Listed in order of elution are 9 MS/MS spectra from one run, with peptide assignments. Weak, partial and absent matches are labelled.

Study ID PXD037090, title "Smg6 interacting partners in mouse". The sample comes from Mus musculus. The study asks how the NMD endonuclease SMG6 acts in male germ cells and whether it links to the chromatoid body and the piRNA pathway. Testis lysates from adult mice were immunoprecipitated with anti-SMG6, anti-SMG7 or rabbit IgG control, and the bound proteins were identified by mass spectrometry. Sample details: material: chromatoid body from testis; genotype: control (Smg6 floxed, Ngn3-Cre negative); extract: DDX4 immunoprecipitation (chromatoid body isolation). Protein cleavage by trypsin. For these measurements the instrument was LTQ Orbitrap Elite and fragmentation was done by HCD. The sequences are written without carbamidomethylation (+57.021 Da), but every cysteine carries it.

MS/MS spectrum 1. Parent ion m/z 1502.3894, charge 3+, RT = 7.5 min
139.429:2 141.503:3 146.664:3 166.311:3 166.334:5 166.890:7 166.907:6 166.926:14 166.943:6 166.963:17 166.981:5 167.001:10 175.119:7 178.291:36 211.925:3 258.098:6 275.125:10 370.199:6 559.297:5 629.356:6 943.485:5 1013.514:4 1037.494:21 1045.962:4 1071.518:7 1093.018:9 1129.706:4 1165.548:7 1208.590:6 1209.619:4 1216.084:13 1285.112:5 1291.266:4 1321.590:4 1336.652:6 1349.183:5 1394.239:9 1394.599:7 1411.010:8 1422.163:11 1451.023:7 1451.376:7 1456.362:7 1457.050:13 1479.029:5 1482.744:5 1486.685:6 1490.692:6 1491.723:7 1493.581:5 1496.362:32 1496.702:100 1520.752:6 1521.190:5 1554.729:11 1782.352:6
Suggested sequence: HHLLQQQQQQQHQQQQQQQPQQQQQQHQQQQQQQR selected as M+1 (prob. 65%); alternatively other (prob. 35%)
Peaks accounted for: [(175.119, "y1"), (559.297, "y4"), (943.485, "y7"), (1071.518, "y8"), (1208.590, "y9"), (1336.652, "y10"), (1037.494, "y16^2"), (1165.548, "y18^2"), (1456.362, "y34^3"), (275.125, "b2"), (629.356, "b5"), (1013.514, "b8"), (1216.084, "b19^2"), (1520.752, "b24^2"), (1093.018, "y17-NH3^2"), (1285.112, "y20-NH3^2"), (370.199, "b3-H2O"), (1496.362, "p-NH3^3"), (1496.702, "p-NH3^3 13C")]

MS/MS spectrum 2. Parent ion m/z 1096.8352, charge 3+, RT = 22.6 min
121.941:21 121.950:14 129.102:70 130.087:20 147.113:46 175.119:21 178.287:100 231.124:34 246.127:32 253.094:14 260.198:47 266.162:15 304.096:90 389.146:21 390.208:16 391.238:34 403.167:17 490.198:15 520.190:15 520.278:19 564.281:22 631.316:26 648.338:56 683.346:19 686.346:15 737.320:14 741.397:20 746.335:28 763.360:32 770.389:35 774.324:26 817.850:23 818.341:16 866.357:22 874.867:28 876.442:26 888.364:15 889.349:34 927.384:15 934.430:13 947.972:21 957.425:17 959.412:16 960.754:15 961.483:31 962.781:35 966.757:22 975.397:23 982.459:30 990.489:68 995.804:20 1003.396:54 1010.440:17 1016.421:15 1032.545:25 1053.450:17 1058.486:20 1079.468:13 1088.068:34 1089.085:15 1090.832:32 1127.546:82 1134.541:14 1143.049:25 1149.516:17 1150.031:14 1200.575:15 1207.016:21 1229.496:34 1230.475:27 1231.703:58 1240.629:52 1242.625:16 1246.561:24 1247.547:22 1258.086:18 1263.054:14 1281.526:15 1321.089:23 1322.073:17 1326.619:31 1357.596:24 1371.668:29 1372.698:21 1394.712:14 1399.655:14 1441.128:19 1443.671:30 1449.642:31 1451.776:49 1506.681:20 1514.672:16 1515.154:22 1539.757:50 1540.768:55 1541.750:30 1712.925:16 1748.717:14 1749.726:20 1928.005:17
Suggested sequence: DGMVSFHDNPEKYNN[Deamidated]PAMLHNIDQEMLK (prob. 60%); alternatively DGMVSFHDNPEKYN[Deamidated]NPAMLHNIDQEMLK (prob. 35%)
Peaks accounted for (best match): [(147.113, "y1"), (260.198, "y2"), (391.238, "y3"), (520.278, "y4"), (648.338, "y5"), (763.360, "y6"), (876.442, "y7"), (990.489, "y8"), (1127.546, "y9"), (564.281, "y9^2"), (1240.629, "y10"), (1371.668, "y11"), (686.346, "y11^2"), (1539.757, "y13"), (770.389, "y13^2"), (1200.575, "y20^2"), (1258.086, "y21^2"), (1326.619, "y22^2"), (1443.671, "y24^2"), (995.804, "y25^3"), (1058.486, "y27^3"), (304.096, "b3"), (403.167, "b4"), (490.198, "b5"), (774.324, "b7"), (889.349, "b8"), (1003.396, "b9"), (1229.496, "b11"), (1357.596, "b12"), (817.850, "b14^2"), (1749.726, "b15"), (959.412, "b17^2"), (1207.016, "b21^2"), (1321.089, "b23^2"), (1449.642, "b25^2"), (1515.154, "b26^2"), (129.102, "y1-H2O"), (130.087, "y1-NH3"), (631.316, "y5-NH3"), (746.335, "y6-NH3"), (1134.541, "y19-H2O^2"), (866.357, "b15-H2O^2"), (1016.421, "b18-NH3^2"), (1441.128, "b25-NH3^2"), (975.397, "a9"), (1090.832, "p-H2O^3"), (253.094, "int(HD)"), (1540.768, "y13 13C")]

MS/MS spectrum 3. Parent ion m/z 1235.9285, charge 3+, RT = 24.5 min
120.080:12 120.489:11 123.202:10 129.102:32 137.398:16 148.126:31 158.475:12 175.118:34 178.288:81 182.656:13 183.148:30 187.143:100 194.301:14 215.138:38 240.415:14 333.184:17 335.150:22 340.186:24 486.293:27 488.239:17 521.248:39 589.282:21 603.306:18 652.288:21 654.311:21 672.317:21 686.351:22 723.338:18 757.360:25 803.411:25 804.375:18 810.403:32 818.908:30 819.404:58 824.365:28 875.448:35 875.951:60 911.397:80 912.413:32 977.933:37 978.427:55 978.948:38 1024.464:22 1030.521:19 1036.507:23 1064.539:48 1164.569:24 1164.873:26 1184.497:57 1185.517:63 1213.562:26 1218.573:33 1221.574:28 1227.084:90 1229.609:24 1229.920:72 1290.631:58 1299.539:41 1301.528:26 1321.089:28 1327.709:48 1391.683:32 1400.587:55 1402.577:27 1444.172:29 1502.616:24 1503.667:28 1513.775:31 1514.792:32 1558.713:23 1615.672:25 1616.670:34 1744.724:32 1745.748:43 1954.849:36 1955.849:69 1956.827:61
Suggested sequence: TLSDATTKFVSENKNLPIENTTDCLSTMASVCR selected as M+2 (prob. 45%); alternatively TLSDATTKFVSEN[Deamidated]KNLPIENTTDCLSTMASVCR selected as M+1 (prob. 25%); alternatively TLSDATTKFVSENKN[Deamidated]LPIENTTDCLSTMASVCR selected as M+1 (prob. 15%); alternatively other (prob. 15%)
Peaks accounted for (best match): [(175.118, "y1"), (335.150, "y2"), (521.248, "y4"), (824.365, "y7"), (911.397, "y8"), (1184.497, "y10"), (1299.539, "y11"), (1400.587, "y12"), (1615.672, "y14"), (1744.724, "y15"), (1954.849, "y17"), (977.933, "y17^2"), (215.138, "b2"), (488.239, "b5"), (589.282, "b6"), (1064.539, "b10"), (818.908, "b15^2"), (875.448, "b16^2"), (672.317, "b7-H2O"), (810.403, "b15-NH3^2"), (1036.507, "b19-NH3^2"), (187.143, "a2"), (340.186, "int(PIE)"), (120.080, "Imm-F"), (819.404, "b15^2 13C"), (875.951, "b16^2 13C"), (978.427, "y17^2 13C"), (1616.670, "y14 13C"), (1955.849, "y17 13C")]

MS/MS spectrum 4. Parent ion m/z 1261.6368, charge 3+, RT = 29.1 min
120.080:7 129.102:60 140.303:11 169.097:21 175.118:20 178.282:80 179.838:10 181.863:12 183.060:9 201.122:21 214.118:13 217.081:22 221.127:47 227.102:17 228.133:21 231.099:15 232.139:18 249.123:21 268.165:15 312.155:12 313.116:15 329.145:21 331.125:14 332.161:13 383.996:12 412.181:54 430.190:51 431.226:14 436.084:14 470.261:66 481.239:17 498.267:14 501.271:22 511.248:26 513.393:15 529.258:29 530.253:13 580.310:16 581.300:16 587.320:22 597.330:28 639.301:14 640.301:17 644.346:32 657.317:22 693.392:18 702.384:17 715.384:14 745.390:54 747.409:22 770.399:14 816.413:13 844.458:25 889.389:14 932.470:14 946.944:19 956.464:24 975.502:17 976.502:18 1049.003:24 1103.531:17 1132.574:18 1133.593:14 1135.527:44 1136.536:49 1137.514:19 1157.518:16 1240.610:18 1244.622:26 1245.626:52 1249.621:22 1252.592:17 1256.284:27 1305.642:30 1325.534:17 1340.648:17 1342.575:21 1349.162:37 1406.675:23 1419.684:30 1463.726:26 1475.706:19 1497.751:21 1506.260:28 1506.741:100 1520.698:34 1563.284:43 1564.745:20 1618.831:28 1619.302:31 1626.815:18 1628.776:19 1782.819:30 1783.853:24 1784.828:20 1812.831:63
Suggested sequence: VNDTVQISLDSGKITDAIKFDTGN[Deamidated]LCMVTGGANLGR selected as M+1 (prob. 75%); alternatively VNDTVQISLDSGKITDAIKFDTGNLCMVTGGANLGR selected as M+2 (prob. 10%)
Peaks accounted for (best match): [(175.118, "y1"), (232.139, "y2"), (587.320, "y6"), (644.346, "y7"), (745.390, "y8"), (844.458, "y9"), (975.502, "y10"), (1135.527, "y11"), (1305.642, "y25^2"), (1349.162, "y26^2"), (1406.675, "y27^2"), (1506.741, "y29^2"), (1563.284, "y30^2"), (214.118, "b2"), (329.145, "b3"), (430.190, "b4"), (529.258, "b5"), (657.317, "b6"), (770.399, "b7"), (412.181, "b4-H2O"), (511.248, "b5-H2O"), (639.301, "b6-H2O"), (1340.648, "b13-NH3"), (331.125, "int(NDT)"), (332.161, "int(MVT)"), (120.080, "Imm-F"), (640.301, "b6-H2O 13C"), (976.502, "y10 13C"), (1136.536, "y11 13C")]

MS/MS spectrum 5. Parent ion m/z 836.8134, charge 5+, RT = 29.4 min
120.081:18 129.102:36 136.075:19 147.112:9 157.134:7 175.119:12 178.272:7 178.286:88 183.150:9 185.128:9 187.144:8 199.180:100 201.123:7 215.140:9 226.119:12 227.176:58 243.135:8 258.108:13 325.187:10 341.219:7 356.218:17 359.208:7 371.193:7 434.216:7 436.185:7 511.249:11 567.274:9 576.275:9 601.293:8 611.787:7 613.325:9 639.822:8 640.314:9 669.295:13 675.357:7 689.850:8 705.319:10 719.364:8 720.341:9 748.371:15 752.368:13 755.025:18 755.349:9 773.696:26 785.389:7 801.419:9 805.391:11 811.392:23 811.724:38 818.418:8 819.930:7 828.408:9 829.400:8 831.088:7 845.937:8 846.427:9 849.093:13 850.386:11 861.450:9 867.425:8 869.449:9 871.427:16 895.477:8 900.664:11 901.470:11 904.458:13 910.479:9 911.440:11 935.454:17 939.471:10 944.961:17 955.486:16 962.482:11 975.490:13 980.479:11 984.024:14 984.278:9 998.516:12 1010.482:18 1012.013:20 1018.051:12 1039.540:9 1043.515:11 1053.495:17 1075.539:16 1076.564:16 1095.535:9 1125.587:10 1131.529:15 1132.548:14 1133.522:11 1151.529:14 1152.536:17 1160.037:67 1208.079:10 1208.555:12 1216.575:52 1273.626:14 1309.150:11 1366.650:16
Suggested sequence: LLEMNLMHAPQVADAILGNQMFTHYDRAHIAQLCEK selected as M+1 (prob. 70%); alternatively LLEMN[Deamidated]LMHAPQVADAILGNQMFTHYDRAHIAQLCEK (prob. 20%); alternatively LLEMNLMHAPQ[Deamidated]VADAILGNQMFTHYDRAHIAQLCEK (prob. 5%)
Peaks accounted for (best match): [(147.112, "y1"), (436.185, "y3"), (748.371, "y6"), (861.450, "y7"), (998.516, "y8"), (613.325, "y10^2"), (752.368, "y12^2"), (871.427, "y14^2"), (944.961, "y15^2"), (1010.482, "y16^2"), (1131.529, "y18^2"), (1160.037, "y19^2"), (773.696, "y19^3"), (1216.575, "y20^2"), (811.392, "y20^3"), (849.093, "y21^3"), (227.176, "b2"), (356.218, "b3"), (601.293, "b5"), (639.822, "b11^2"), (129.102, "y1-H2O"), (1151.529, "y19-NH3^2"), (1208.079, "y20-NH3^2"), (828.408, "b7-NH3"), (1132.548, "b10-H2O"), (567.274, "b10-NH3^2"), (199.180, "a2"), (157.134, "int(AI-CO)"), (185.128, "int(AI)"), (215.140, "int(LE-CO)"), (226.119, "int(PQ)"), (243.135, "int(LE)"), (258.108, "int(ADA)"), (325.187, "int(PQV)"), (371.193, "int(ADAI)"), (434.216, "int(HAPQ)"), (511.249, "int(PQVAD)"), (120.081, "Imm-F"), (136.075, "Imm-Y"), (811.724, "y20^3 13C")]

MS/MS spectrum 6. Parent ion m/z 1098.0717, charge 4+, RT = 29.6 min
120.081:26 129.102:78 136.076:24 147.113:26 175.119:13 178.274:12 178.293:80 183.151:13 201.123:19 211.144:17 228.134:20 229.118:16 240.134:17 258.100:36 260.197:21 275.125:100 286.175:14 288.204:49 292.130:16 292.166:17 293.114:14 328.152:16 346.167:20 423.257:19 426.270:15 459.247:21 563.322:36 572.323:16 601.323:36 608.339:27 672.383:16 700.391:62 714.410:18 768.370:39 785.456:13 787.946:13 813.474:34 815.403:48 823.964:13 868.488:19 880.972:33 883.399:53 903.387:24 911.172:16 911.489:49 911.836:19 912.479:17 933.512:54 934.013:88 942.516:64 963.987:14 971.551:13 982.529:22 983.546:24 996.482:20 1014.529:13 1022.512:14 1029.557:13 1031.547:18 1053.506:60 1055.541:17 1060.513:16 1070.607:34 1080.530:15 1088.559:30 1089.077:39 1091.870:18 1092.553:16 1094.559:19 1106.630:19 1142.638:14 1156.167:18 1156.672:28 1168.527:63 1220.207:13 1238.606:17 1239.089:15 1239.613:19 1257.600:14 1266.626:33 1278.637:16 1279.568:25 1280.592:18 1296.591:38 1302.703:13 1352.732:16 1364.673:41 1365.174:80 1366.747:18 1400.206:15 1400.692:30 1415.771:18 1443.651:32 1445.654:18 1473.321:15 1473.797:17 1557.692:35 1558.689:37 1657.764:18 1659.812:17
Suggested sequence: HHAIAAVLEKPFIFADKPLIVQYEVNFQDGIDCGGAYIK selected as M+2 (prob. 80%); alternatively HHAIAAVLEKPFIFADKPLIVQYEVN[Deamidated]FQDGIDCGGAYIK selected as M+1 (prob. 15%)
Peaks accounted for (best match): [(147.113, "y1"), (260.197, "y2"), (423.257, "y3"), (608.339, "y6"), (768.370, "y7"), (883.399, "y8"), (996.482, "y9"), (1053.506, "y10"), (1168.527, "y11"), (1296.591, "y12"), (1443.651, "y13"), (1557.692, "y14"), (275.125, "b2"), (346.167, "b3"), (459.247, "b4"), (601.323, "b6"), (700.391, "b7"), (813.474, "b8"), (942.516, "b9"), (1070.607, "b10"), (714.410, "b13^2"), (787.946, "b14^2"), (880.972, "b16^2"), (1106.630, "b20^2"), (1156.167, "b21^2"), (1220.207, "b22^2"), (911.172, "b24^3"), (1415.771, "b25^2"), (129.102, "y1-H2O"), (1279.568, "y12-NH3"), (328.152, "b3-H2O"), (292.130, "int(GAY)"), (120.081, "Imm-F"), (136.076, "Imm-Y"), (1156.672, "b21^2 13C"), (1558.689, "y14 13C")]

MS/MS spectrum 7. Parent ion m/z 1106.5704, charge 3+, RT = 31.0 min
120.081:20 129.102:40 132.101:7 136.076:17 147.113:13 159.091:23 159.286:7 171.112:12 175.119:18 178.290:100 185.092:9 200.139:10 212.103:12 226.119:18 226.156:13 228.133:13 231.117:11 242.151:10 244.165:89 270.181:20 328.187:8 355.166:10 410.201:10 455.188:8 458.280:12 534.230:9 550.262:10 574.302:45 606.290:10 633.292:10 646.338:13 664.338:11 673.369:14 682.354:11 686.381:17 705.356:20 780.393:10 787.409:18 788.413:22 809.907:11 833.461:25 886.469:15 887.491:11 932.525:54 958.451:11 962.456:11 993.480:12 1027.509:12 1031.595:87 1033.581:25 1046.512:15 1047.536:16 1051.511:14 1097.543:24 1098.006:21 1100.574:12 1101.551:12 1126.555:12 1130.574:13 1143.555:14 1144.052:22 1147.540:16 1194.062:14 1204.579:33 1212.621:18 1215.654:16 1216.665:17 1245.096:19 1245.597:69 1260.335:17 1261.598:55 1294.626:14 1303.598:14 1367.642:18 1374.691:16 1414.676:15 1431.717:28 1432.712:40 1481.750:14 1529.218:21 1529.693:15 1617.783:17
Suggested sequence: KVMVLDFVVPSPQGTTWGLGGTCVNVGCIPK selected as M+1 (prob. 99%)
PTMs: only the fixed ones
Calculated mass: 3315.6818 Da
Intensity explained: 51%
Peaks accounted for: [(147.113, "y1"), (244.165, "y2"), (574.302, "y5"), (673.369, "y6"), (787.409, "y7"), (1046.512, "y9"), (1204.579, "y11"), (1261.598, "y12"), (1374.691, "y13"), (1431.717, "y14"), (1617.783, "y15"), (1051.511, "y20^2"), (1143.555, "y22^2"), (458.280, "b4"), (686.381, "b6"), (833.461, "b7"), (932.525, "b8"), (1031.595, "b9"), (129.102, "y1-H2O"), (226.156, "y2-H2O"), (1414.676, "y14-NH3"), (171.112, "int(GL)"), (185.092, "int(PS)"), (226.119, "int(PQ)"), (228.133, "int(GLG)"), (231.117, "int(VM)"), (328.187, "int(VLD)"), (410.201, "int(PSPQ)"), (120.081, "Imm-F"), (159.091, "Imm-W"), (788.413, "y7 13C"), (1144.052, "y22^2 13C"), (1432.712, "y14 13C")]

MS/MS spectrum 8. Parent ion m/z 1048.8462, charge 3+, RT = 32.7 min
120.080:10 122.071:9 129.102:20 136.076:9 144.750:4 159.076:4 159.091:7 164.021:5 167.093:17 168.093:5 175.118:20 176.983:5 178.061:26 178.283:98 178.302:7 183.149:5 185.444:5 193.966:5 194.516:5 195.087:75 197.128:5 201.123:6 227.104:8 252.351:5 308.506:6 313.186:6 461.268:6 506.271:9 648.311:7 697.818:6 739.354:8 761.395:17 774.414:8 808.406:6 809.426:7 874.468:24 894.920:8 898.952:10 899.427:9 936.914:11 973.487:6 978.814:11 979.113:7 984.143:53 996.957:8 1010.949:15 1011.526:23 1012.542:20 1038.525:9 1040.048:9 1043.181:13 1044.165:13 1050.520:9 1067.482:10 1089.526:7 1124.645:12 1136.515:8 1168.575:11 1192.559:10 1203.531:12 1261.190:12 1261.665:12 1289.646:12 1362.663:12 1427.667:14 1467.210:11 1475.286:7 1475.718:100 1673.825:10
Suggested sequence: GHPEFSTN[Deamidated]RQQDAQEFFLHLINMVER (prob. 40%); alternatively GHPEFSTNRQQDAQ[Deamidated]EFFLHLINMVER (prob. 20%); alternatively GHPEFSTNRQQ[Deamidated]DAQEFFLHLINMVER (prob. 15%); alternatively GHPEFSTNRQ[Deamidated]QDAQEFFLHLINMVER (prob. 15%)
Peaks accounted for (best match): [(175.118, "y1"), (648.311, "y5"), (761.395, "y6"), (874.468, "y7"), (1011.526, "y8"), (506.271, "y8^2"), (1124.645, "y9"), (774.414, "y12^2"), (1362.663, "y22^2"), (1475.718, "y24^2"), (984.143, "y24^3"), (195.087, "b2"), (1010.949, "b17^2"), (1067.482, "b18^2"), (1192.559, "b20^2"), (1050.520, "y17-H2O^2"), (1467.210, "y24-NH3^2"), (167.093, "a2"), (1043.181, "p-NH3^3"), (227.104, "int(PE)"), (120.080, "Imm-F")]

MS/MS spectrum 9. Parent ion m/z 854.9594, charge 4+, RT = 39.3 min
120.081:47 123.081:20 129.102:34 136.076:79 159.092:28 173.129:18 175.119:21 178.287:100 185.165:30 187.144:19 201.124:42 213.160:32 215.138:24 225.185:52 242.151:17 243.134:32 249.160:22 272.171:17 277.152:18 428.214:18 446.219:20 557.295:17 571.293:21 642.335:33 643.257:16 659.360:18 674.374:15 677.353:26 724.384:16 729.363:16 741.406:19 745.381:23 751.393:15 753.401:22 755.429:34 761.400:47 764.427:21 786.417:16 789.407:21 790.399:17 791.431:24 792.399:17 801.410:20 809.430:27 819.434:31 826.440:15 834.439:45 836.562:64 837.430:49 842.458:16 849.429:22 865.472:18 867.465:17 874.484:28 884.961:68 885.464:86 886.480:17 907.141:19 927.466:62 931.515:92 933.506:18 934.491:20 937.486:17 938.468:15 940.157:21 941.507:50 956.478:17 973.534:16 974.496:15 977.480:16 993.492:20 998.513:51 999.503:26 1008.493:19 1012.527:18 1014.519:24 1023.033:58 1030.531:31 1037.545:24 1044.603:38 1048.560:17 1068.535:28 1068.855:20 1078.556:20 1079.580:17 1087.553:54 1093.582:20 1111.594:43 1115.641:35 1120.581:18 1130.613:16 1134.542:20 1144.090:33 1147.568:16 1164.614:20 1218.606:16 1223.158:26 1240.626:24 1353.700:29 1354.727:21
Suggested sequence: LSSSAPVFLAGVLEYLTSNILELAGEVAHTTGR selected as M+1 (prob. 99%)
PTMs: none
Calculated mass: 3414.8035 Da
Intensity explained: 39%
Peaks accounted for: [(175.119, "y1"), (571.293, "y5"), (741.406, "y7"), (927.466, "y9"), (998.513, "y10"), (1111.594, "y11"), (1240.626, "y12"), (1353.700, "y13"), (677.353, "y13^2"), (834.439, "y16^2"), (884.961, "y17^2"), (941.507, "y18^2"), (1023.033, "y19^2"), (1087.553, "y20^2"), (1144.090, "y21^2"), (826.440, "y32^4"), (201.124, "b2"), (446.219, "b5"), (642.335, "b7"), (789.407, "b8"), (973.534, "b10"), (724.384, "y7-NH3"), (1093.582, "y11-H2O"), (1014.519, "y19-NH3^2"), (1078.556, "y20-H2O^2"), (428.214, "b5-H2O"), (1012.527, "b11-H2O"), (173.129, "a2"), (242.151, "int(LAG)"), (120.081, "Imm-F"), (136.076, "Imm-Y"), (885.464, "y17^2 13C")]